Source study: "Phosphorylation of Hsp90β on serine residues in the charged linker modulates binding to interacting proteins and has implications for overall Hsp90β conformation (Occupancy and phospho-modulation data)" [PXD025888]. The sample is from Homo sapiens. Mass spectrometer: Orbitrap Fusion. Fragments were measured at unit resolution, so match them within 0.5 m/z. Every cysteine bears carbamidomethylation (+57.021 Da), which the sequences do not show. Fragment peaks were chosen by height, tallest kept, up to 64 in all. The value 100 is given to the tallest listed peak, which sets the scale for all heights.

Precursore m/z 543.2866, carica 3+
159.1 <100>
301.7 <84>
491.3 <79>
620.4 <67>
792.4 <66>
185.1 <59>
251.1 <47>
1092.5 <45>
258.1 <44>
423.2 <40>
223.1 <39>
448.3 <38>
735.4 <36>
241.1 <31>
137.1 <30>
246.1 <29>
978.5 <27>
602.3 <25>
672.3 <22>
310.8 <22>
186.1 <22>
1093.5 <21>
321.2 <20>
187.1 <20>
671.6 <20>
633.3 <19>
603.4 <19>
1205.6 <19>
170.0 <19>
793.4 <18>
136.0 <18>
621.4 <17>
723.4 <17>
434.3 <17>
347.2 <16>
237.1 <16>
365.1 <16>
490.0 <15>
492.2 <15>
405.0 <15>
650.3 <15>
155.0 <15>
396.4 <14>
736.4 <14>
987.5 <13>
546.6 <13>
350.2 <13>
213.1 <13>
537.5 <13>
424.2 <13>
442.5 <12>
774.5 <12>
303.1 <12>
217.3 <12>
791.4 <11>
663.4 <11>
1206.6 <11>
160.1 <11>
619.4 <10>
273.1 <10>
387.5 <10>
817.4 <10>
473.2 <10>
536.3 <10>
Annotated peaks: y1 +R(+10.01) 185.1, y2 +K(+8.01) 321.2, y3 +L 434.3, y4 +G 491.3, y5 +E 620.4, y5^2+ 310.8, y6 +D 735.4, y7 +G 792.4, y8 +W 978.5, y8^2+ 490.0, y9 +N 1092.5, y9^2+ 546.6, y9^3+ 365.1, y10 +L 1205.6, y11^2+ +H 672.3, y11^3+ 448.3, b3 +WVH 423.2, b4 +L 536.3, b5 +N 650.3, y5-18 602.3, b5-17 633.3, a2 258.1, y4^2+ or y6^3+ 246.1, imm W 159.1, b3 isotope 424.2, y4 isotope 492.2, y5 isotope 621.4, y6 isotope 736.4, y7 isotope 793.4, y9 isotope 1093.5, y10 isotope 1206.6
Likeliest peptide: WVHLNWGDEGLK(+8.01)R(+10.01)
ID confidence: 99%
Modifications: a heavy SILAC label on K12 and a heavy SILAC label on R13
Elemental formula: C62[13C]12H108N16[15N]6O19
Theoretical neutral mass: 1626.8386 Da
Matched intensity: 60%
Order not shown by the fragments: W1-V2